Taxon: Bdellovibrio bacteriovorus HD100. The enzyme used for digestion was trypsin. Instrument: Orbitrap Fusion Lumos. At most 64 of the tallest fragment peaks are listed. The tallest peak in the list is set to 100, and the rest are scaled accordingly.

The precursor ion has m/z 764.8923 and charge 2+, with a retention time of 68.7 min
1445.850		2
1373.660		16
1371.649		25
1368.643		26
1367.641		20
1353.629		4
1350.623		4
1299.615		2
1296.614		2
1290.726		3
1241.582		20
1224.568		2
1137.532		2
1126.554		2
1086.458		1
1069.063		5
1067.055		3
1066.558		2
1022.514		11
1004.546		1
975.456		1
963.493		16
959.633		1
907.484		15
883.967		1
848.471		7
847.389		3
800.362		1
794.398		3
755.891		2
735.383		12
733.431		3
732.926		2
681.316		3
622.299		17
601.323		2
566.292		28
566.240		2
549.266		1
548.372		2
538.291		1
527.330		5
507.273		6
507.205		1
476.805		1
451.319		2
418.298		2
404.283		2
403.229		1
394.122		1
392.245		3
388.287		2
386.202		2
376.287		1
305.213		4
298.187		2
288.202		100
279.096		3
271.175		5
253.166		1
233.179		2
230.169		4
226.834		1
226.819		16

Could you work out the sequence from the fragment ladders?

The precursor sits at m/z 764.8923 with charge 2+, so the neutral mass is 1527.770 Da.

y series, reading in from the C-terminus, initial value water plus a proton (19.018):
y2 288.202: +269.184 = a gap that could be L/I + R
y3 403.229: +115.027 = D
y4 566.292: +163.063 = Y
y5 681.316: +115.024 = D
y6 794.398: +113.082 = L/I
y7 907.484: +113.086 = L/I
y8 1022.514: +115.030 = D
y9 1137.532: +115.018 = D
Step from the final y ion to the whole peptide (MH+): 391.25 = S with the terminal +304.21

The b series is read from the N-terminus and starts from a proton (1.007):
b1 392.245: +391.238 = S with the terminal +304.21
b2 507.273: +115.028 = D
b3 622.299: +115.026 = D
b4 735.383: +113.084 = L/I
b5 848.471: +113.088 = L/I
b6 963.493: +115.022 = D
b7 1126.554: +163.061 = Y
b8 1241.582: +115.028 = D
Interval from the last b ion to the full peptide (MH+ less H2O): 269.18 = a gap that could be L/I + R

That gives [TMTpro]-SDDLLDYD[gap 269.184]; these steps do not settle the rest. Each L may be isoleucine.

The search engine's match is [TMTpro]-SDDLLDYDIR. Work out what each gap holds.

IR weighs 269.185, for the gap of 269.184.
Peptide mass: 1527.774 Da (calculated).

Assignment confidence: secure
Labelled peaks: 271.18 = y(2)-NH3; 279.10 = int(DY); 288.20 = y(2); 305.21 = intact tag; 386.20 = y(3)-NH3; 392.25 = b(1); 394.12 = int(DYD); 403.23 = y(3); 507.21 = int(LDYD); 507.27 = b(2); 549.27 = y(4)-NH3; 566.29 = y(4); 622.30 = b(3); 681.32 = y(5); 735.38 = b(4); 755.89 = p-H2O(2+); 794.40 = y(6); 848.47 = b(5); 907.48 = y(7); 963.49 = b(6); 1022.51 = y(8); 1126.55 = b(7); 1137.53 = y(9); 1241.58 = b(8)